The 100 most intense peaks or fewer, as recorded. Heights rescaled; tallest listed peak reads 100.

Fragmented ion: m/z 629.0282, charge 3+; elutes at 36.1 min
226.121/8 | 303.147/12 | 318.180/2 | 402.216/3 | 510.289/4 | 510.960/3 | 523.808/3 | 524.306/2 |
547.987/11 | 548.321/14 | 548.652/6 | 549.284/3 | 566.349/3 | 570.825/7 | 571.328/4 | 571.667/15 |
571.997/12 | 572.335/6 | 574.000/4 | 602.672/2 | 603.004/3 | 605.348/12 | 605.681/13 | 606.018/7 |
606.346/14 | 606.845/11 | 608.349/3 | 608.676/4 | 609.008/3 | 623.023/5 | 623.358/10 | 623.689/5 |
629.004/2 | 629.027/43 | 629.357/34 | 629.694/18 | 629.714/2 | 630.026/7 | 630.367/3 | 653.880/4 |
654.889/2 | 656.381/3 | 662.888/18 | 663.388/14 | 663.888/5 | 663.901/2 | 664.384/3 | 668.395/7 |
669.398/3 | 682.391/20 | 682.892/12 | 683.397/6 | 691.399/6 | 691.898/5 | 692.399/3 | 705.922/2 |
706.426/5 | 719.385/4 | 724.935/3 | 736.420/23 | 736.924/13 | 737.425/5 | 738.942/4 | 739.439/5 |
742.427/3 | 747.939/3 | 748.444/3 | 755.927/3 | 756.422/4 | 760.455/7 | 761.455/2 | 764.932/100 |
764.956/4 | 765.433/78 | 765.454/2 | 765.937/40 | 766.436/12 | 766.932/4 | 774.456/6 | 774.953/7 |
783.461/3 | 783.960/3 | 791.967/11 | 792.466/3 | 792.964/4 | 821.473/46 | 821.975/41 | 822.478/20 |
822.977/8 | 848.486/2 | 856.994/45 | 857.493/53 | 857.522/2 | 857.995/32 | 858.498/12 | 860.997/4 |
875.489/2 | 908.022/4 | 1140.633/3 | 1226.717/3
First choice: ATALGFLAHKRGLFVHF - 0.99
PTMs: none | Formula: C91H137N25O19 | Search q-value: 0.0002 | Protein match: Amine oxidase [flavin-containing] B (Maob, Q8BW75) | Location: 504-520 | Residues whose order the peaks leave open: H9-K10, G12-L13, H16-F17
Assignments:
| m/z | ion |
|---|---|
| 226.12 | b3-H2O |
| 303.15 | y2 |
| 318.18 | int(LGF) |
| 402.22 | y3 |
| 547.99 | y14^3 |
| 548.32 | y14^3+i |
| 548.65 | y14^3+2i |
| 549.28 | y4 |
| 570.83 | y9^2 |
| 571.33 | y9^2+i |
| 571.67 | y15^3 |
| 572.00 | y15^3+i |
| 572.34 | y15^3+2i |
| 605.35 | y16^3 |
| 605.68 | y16^3+i |
| 606.02 | y16^3+2i |
| 606.35 | y10^2 |
| 606.85 | y10^2+i |
| 623.02 | prec-H2O^3 |
| 623.36 | prec-NH3^3 |
| 623.69 | prec-NH3^3+i |
| 629.03 | prec^3 |
| 629.36 | prec^3+i |
| 629.69 | prec^3+2i |
| 630.03 | prec^3+3i |
| 656.38 | b7-H2O |
| 662.89 | y11^2 |
| 663.39 | y11^2+i |
| 663.89 | y11^2+2i |
| 664.38 | y11^2+3i |
| 719.39 | y6 |
| 736.42 | y12^2 |
| 736.92 | y12^2+i |
| 737.43 | y12^2+2i |
| 742.43 | b14^2 |
| 756.42 | y13-NH3^2 |
| 764.93 | y13^2 |
| 765.43 | y13^2+i |
| 765.94 | y13^2+2i |
| 766.44 | y13^2+3i |
| 783.46 | b15-NH3^2 |
| 783.96 | b15-NH3^2+i |
| 791.97 | b15^2 |
| 792.47 | b15^2+i |
| 792.96 | b15^2+2i |
| 821.47 | y14^2 |
| 821.98 | y14^2+i |
| 822.48 | y14^2+2i |
| 822.98 | y14^2+3i |
| 848.49 | y15-NH3^2 |
| 856.99 | y15^2 |
| 857.49 | y15^2+i |
| 858.00 | y15^2+2i |
| 858.50 | y15^2+3i |
| 875.49 | y7 |
| 1140.63 | y9 |

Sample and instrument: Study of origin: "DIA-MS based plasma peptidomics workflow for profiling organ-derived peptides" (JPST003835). The analysed material came from Mus musculus. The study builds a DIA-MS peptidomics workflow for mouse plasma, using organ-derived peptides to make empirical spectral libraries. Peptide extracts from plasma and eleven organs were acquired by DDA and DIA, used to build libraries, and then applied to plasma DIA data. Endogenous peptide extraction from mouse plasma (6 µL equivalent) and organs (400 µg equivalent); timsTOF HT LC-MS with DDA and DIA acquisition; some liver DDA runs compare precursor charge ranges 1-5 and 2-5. Sample conditions: material: liver; extract: endogenous peptide extract. Keep in mind that nobody digested this sample with a protease before measuring it. Run on timsTOF HT.